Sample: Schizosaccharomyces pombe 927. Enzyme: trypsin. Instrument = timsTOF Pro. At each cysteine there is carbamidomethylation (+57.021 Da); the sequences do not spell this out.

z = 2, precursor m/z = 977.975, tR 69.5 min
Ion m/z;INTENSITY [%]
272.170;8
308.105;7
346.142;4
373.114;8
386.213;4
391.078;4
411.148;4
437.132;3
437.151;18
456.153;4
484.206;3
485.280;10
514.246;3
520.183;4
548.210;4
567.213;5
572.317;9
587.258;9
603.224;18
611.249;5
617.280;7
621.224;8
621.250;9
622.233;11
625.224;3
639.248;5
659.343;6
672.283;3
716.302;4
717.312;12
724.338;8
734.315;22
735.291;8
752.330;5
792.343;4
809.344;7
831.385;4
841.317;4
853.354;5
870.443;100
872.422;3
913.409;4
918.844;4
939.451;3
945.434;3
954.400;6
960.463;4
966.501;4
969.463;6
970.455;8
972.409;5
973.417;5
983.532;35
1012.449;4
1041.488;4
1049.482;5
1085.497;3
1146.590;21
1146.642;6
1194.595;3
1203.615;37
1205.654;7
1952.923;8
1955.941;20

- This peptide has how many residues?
  Peptide length = 17 residues.

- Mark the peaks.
  272.170 (y2), 386.213 (y3), 485.280 (y4), 572.317 (y5), 659.343 (y6), 870.443 (y8), 983.532 (y9), 1146.590 (y10), 1203.615 (y11), 308.105 (b2), 437.151 (b3), 639.248 (b5), 752.330 (b6), 809.344 (b7), 972.409 (b8), 1085.497 (b9), 966.501 (y9-NH3), 520.183 (b4-H2O), 621.224 (b5-H2O), 734.315 (b6-H2O), 954.400 (b8-H2O), 611.249 (a5), 724.338 (a6), 969.463 (parent-NH3++), 973.417 (b8 13C)

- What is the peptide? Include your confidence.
  FCETTIGYLPNSSVNPR [99%]

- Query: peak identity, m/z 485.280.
  What appears at m/z 485.280 is y4, namely the last 4 residues (VNPR), charge 1+.